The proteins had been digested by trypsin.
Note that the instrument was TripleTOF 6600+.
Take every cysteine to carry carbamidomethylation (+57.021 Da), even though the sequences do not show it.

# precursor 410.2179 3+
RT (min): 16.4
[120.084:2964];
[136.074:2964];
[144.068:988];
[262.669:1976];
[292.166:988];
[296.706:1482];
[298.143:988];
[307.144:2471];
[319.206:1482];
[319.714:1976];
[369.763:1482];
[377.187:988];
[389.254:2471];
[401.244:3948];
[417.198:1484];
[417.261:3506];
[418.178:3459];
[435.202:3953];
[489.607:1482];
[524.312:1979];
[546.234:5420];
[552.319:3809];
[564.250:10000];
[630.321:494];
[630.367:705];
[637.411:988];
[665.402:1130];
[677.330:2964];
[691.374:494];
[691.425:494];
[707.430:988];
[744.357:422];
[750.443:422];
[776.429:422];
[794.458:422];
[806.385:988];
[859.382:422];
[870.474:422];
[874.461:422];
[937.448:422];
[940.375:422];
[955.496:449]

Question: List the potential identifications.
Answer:
#1 YKIFLEQCK | very strong, 99%

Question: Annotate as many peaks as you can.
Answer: 307.144 y2+; 435.202 y3+; 564.250 y4+; 677.330 y5+; 292.166 b2+; 552.319 b4+; 665.402 b5+; 418.178 y3-NH3+; 546.234 y4-H2O+; 806.385 y6-H2O+; 776.429 b6-H2O+; 637.411 a5+; 389.254 int KIF; 136.074 imm. Y

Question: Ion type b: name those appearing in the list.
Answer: b2, b4 and b5.

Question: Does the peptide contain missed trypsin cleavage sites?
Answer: Yes, 1; the enzyme did not cut after K2.